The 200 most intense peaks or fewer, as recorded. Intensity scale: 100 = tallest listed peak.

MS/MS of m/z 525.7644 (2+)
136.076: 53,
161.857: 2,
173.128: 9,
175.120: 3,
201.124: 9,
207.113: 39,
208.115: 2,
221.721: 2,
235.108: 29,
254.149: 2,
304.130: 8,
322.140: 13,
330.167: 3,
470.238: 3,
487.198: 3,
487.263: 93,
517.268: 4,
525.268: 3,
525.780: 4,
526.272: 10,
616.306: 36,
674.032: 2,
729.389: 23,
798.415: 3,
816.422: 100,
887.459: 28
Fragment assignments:
- y1, 175.120
- y4, 487.263
- y5, 616.306
- y6, 729.389
- y7, 816.422
- y8, 887.459
- b2, 235.108
- b3, 322.140
- y4-NH3, 470.238
- y7-H2O, 798.415
- b3-H2O, 304.130
- a2, 207.113
- int SL-CO, 173.128
- int SL, 201.124
- int SLE, 330.167
- imm(Y), 136.076
- a2 13C, 208.115
Match: YASLEPSQR - 99%
Mass error: +0.1 ppm | Matched intensity: 93% | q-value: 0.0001 | From protein: EH domain-binding protein 1 (LOC113505705, A0A7E5WVJ8) | Protein positions: 124-132 | Organism: Trichoplusia ni | Observed mass: 1049.514 Da | Order not fixed by the main ion series: P6-Q8

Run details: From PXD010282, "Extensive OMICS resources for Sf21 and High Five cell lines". The study's record names Spodoptera frugiperda and Trichoplusia ni. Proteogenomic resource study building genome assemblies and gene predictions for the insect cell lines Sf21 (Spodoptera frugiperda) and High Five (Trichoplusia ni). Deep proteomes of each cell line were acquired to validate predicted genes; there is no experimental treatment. Experimental condition: strain: High Five; material: cells; extract: tryptic peptides, high pH reversed-phase prefractionated; method: MaxQuant Andromeda peak list, HCD FTMS. enzyme=trypsin. Peaks come from MaxQuant's processed lists, in which most multiply charged fragments are given as 1+.